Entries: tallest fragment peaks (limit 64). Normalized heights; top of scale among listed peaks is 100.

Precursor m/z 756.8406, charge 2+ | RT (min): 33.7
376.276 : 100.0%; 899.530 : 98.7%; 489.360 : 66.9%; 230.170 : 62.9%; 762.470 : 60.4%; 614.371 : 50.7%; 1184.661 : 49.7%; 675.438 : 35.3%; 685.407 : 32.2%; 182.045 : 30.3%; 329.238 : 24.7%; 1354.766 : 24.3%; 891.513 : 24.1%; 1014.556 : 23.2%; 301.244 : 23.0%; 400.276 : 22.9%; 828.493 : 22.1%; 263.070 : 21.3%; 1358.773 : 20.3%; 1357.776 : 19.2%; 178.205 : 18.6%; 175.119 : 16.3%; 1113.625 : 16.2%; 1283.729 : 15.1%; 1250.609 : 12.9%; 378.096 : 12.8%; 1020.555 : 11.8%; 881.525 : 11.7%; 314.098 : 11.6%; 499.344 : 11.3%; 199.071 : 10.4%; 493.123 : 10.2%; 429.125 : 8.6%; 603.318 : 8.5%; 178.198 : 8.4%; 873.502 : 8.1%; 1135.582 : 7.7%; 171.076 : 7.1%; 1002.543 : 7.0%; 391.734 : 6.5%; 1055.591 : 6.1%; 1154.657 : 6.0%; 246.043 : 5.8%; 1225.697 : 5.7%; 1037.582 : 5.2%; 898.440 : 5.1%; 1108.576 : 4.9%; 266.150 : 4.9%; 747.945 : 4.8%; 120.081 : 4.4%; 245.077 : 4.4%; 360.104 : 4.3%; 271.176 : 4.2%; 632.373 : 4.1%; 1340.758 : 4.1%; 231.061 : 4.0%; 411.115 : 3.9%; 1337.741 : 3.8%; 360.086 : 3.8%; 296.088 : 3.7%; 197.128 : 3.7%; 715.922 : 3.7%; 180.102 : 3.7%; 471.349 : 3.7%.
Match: DM(+15.99)DDEESWIK(+229.16), 0.99
Modified residues: oxidation on M2 and a TMT 6/10/11-plex tag on K10; Molecular formula: C61[13C]4H98N13[15N]O25S; Theoretical neutral mass: 1511.6653 Da; Mass error: +0.9 ppm; Explained intensity: 42%; Protein match: Spectrin alpha chain, non-erythrocytic 1 (Sptan1, P16546); Location: 1772-1781; Protein's organism: Mus musculus; Measured neutral mass: 1511.667 Da; Stretches of unproven order: D1-M2
Peak labels: 376.28 is y_1 | 489.36 is y_2 | 230.17 is intact tag | 762.47 is y_4 | 675.44 is y_3 | 891.51 is y_5 | 263.07 is b_2 | 1250.61 is y_8 | 378.10 is b_3 | 1020.56 is y_6 | 314.10 is b_3-CH4SO | 199.07 is b_2-CH4SO | 493.12 is b_4 | 429.13 is b_4-CH4SO | 873.50 is y_5-H2O | 1135.58 is y_7 | 1002.54 is y_6-H2O | 360.10 is internal DDE | 360.09 is b_3-H2O | 471.35 is y_2-H2O

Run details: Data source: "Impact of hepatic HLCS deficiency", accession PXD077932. Organism of origin: Mus musculus. The sample: run type: fraction series; material: liver; genotype: Hlcs floxed; time: 24 h fasted; tmt mix: eGFP-injected control and iCre-injected Hlcs liver knockout; fraction: 1. The digest was prepared with trypsin. MS instrument: Orbitrap Fusion Lumos | fragmentation: HCD.